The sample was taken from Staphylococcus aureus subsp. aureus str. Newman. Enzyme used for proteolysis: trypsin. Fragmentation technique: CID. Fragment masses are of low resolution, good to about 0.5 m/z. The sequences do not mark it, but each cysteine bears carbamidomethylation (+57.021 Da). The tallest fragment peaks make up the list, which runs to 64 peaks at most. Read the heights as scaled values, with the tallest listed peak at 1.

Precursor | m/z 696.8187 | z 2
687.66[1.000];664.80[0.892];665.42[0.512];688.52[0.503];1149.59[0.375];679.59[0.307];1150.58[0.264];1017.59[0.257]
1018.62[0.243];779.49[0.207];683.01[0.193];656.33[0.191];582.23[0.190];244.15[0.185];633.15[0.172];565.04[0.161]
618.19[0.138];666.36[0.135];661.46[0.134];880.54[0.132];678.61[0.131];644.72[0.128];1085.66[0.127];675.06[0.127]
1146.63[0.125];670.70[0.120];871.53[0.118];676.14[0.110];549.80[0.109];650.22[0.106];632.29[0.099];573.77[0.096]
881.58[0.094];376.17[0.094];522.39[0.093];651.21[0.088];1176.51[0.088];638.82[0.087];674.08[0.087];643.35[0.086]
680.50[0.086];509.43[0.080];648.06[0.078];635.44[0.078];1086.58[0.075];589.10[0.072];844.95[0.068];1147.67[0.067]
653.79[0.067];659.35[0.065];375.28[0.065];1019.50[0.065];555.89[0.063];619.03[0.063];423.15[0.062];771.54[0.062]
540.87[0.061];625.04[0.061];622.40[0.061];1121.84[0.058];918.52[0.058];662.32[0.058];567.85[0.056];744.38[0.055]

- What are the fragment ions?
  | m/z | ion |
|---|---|
| 244.15 | y2 |
| 375.28 | y3 |
| 376.17 | b3 |
| 509.43 | y8²⁺ |
| 522.39 | y4 |
| 565.04 | y9-H2O²⁺ |
| 573.77 | y9²⁺ |
| 687.66 | p-H2O²⁺ |
| 779.49 | y6 |
| 871.53 | b7 |
| 880.54 | y7 |
| 881.58 | y7 iso1 |
| 1017.59 | y8 |
| 1146.63 | y9 |
| 1147.67 | y9 iso1 |
| 1149.59 | b9 |
| 1150.58 | b9 iso1 |

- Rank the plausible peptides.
    M[Oxidation]VEHTEQFMPK	0.99